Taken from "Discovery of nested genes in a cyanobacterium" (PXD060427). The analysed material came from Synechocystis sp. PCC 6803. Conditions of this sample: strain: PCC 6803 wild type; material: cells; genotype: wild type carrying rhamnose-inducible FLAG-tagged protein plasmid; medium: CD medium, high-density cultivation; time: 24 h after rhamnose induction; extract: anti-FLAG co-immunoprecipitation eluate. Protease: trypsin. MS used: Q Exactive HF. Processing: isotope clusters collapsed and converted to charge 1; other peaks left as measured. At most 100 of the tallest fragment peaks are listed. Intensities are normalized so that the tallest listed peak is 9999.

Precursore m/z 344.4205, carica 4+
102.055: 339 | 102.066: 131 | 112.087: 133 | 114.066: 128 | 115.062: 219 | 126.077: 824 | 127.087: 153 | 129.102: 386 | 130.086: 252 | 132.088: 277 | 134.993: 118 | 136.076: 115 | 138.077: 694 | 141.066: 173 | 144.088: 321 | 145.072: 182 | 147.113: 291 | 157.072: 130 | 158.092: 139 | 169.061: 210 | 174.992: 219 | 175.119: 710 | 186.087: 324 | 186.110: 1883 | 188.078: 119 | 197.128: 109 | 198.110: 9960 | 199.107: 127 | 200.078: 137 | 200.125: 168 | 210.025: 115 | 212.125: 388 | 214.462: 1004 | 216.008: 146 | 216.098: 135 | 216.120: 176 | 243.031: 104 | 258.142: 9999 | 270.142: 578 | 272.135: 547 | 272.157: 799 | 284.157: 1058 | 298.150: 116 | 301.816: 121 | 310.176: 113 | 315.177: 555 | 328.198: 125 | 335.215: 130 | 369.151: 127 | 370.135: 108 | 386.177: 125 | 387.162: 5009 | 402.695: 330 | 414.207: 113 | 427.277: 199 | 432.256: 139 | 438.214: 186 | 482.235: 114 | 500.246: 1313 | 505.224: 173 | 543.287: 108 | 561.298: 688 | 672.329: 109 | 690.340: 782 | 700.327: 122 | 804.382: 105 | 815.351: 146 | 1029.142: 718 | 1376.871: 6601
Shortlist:
* RDDLANEEREK (confident)
Modifications: none
Molecular formula: C54H91N19O23
Calculated mass: 1373.6535 Da
Precursor error: -0.5 ppm
Matched intensity: 40%
Bonds covered: 8 of 10
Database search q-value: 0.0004
Species: Synechocystis sp.
Precursor neutral mass: 1373.653 Da
Fragment ions: 147.113 (y1) | 432.256 (y3) | 561.298 (y4) | 690.340 (y5) | 804.382 (y6) | 402.695 (y6++) | 438.214 (y7++) | 272.135 (b2) | 387.162 (b3) | 500.246 (b4) | 129.102 (y1-H2O) | 130.086 (y1-NH3) | 258.142 (y2-H2O) | 543.287 (y4-H2O) | 672.329 (y5-H2O) | 369.151 (b3-H2O) | 370.135 (b3-NH3) | 482.235 (b4-H2O) | 102.055 (imm E) | 112.087 (imm R-NH3)